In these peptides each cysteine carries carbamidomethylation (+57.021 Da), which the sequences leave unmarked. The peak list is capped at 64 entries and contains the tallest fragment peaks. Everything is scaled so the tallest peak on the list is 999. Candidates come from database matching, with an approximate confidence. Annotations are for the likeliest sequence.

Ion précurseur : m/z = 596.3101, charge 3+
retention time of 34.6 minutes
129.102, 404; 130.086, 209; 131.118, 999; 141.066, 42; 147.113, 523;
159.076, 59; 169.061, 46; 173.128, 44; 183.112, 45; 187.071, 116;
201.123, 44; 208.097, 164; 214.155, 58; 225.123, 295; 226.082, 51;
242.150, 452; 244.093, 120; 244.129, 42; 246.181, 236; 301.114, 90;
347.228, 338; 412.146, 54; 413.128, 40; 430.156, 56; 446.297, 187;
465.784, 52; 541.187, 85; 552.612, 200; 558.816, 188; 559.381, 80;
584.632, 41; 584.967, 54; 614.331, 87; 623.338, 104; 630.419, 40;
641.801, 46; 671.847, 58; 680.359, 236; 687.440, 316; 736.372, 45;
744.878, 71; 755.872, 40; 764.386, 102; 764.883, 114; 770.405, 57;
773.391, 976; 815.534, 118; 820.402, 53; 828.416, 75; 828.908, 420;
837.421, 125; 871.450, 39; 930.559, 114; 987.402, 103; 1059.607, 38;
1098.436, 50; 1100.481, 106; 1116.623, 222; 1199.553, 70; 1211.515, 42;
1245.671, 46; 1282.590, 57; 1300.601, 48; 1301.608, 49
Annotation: y1 +K (147.113), y2 +V (246.181), y3 +T (347.228), y4 +V (446.297), y5 +I (559.381), y6 +A (630.419), y7 +G (687.440), y8 +K (815.534), y9 +D (930.559), y9(2+) (465.784), y10 +E (1059.607), y11 +G (1116.623), y11(2+) (558.816), y12 +E (1245.671), y12(2+) (623.338), y13(2+) +N (680.359), y14(2+) +E (744.878), y15(2+) +G (773.391), y16(2+) +Q (837.421), b2 +LQ (242.150), b10 (1100.481), y1-18 (129.102), y1-17 (130.086), y12-18(2+) (614.331), y13-17(2+) (671.847), y14-17(2+) (736.372), y15-18(2+) (764.386), y15-17(2+) (764.883), y16-18(2+) (828.416), y16-17(2+) (828.908), b2-17 (225.123), b12-17 (1211.515), a2 (214.155), int(GE-28) (159.076), int(GE-18) (169.061), int(VT-28) (173.128), int(VT-18) (183.112), int(GE) (187.071), int(VT) (201.123), int(EN-18) (226.082), int(EN) (244.093), int(DK) (244.129), int(GEN) (301.114), int(GENE) (430.156)
Top hit: LQGENEGEDKGAIVTVK
Certainty: 0.99
Runners-up: none
Mods: none | Monoisotopic mass: 1785.9109 Da | Bonds covered: 16 of 16 | Precursor neutral mass: 1785.908 Da | Cleavage: one end was not made by the enzyme | Order taken from the database: none

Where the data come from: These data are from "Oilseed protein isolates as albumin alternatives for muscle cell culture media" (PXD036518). Recorded for this sample: organism: Glycine max; material: soybean protein isolate; extract: alkaline extraction, acid precipitation, soluble at pH 7.2, ultrafiltration 3 kDa. Protein cleavage by trypsin. Fragmentation: HCD; instrument: Orbitrap Exploris 480.